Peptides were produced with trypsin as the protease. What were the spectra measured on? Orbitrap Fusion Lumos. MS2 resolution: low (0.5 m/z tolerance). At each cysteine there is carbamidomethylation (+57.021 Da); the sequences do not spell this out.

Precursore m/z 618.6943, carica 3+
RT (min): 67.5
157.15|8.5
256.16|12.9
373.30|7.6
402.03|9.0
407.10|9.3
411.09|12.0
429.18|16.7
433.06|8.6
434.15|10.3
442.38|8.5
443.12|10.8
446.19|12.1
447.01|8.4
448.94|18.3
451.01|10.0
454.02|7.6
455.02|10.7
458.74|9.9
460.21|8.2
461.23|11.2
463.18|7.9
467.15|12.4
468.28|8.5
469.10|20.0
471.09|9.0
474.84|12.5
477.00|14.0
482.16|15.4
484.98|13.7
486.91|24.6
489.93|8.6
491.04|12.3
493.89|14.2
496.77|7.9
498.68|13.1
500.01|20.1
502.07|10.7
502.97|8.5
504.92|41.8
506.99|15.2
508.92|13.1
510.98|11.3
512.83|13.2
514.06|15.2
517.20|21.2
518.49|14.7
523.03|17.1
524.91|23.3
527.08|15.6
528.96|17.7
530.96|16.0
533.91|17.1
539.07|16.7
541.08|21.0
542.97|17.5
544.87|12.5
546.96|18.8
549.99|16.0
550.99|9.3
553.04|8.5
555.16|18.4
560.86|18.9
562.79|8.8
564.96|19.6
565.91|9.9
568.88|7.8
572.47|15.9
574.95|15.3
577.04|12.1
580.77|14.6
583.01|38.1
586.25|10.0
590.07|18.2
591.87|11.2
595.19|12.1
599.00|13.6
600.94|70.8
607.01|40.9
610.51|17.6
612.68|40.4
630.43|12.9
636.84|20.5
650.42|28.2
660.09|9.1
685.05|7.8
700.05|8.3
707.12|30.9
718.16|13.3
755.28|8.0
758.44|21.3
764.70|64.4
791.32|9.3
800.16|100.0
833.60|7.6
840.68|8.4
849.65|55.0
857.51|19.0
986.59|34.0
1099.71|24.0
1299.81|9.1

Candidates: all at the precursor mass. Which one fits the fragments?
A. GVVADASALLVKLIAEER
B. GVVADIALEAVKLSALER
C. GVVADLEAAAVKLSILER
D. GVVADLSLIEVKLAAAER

D
Ion matches (b and y): 11 for A, 15 for B, 16 for C and 24 for D.

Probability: 0.99
Assignments: b2 or y1-H2O at 157.15; b3 at 256.16; y4-NH3 or y8 2+ at 429.18; y4 at 446.19; y9 2+ at 493.89; y5 at 517.20; y11 2+ at 607.01; y6 at 630.43; y12 2+ at 650.42; y13 2+ at 707.12; y7 at 758.44; y14 2+ at 764.70; y15 2+ at 800.16; b17 2+ or y16-H2O 2+ at 840.68; y16 2+ at 849.65; y8 at 857.51; y9 at 986.59; y10 at 1099.71; y12 at 1299.81